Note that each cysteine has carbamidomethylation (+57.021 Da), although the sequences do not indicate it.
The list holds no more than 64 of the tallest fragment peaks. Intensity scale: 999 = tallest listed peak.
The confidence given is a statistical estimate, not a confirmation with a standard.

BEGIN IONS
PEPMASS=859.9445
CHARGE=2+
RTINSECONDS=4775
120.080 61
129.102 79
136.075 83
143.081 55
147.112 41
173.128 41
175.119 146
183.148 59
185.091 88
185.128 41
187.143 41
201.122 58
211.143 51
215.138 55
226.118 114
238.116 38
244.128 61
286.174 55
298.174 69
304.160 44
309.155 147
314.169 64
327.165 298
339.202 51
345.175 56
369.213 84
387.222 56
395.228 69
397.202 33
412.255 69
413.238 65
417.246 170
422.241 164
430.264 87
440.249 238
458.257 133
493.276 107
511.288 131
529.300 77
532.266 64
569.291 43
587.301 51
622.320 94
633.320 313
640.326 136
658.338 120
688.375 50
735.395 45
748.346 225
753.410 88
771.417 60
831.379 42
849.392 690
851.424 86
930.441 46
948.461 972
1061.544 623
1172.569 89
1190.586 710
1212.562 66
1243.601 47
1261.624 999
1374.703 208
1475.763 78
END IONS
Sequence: AATTLAEIVTDTDLER (high)
Mods: none
Mass error: +0.6 ppm
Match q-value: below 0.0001
Observed mass: 1717.874 Da
Marked peaks:
y1 175.119
y2 304.160
y3 417.246
y4 532.266
y5 633.320
y6 748.346
y7 849.392
y8 948.461
y9 1061.544
y10 1190.586
y11 1261.624
y12 1374.703
y13 1475.763
b2 143.081
b3 244.128
b4 345.175
b5 458.257
b6 529.300
b7 658.338
b8 771.417
y7-18 831.379
y8-18 930.441
y10-18 1172.569
y11-18 1243.601
b3-18 226.118
b4-18 327.165
b5-18 440.249
b6-18 511.288
b7-18 640.326
b8-18 753.410
a5 430.264
parent-17^2+ 851.424
internal-VT-28 173.128
internal-LA 185.128
internal-TL-28 187.143
internal-VT 201.122
internal-TL 215.138
internal-TLA 286.174
internal-LAE 314.169
internal-ATTL 387.222
internal-AEIV 413.238

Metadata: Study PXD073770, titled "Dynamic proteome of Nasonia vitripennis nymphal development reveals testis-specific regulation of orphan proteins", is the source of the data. In terms of species, the sample is from Nasonia vitripennis. Digested with trypsin. The instrument used was Q Exactive HF.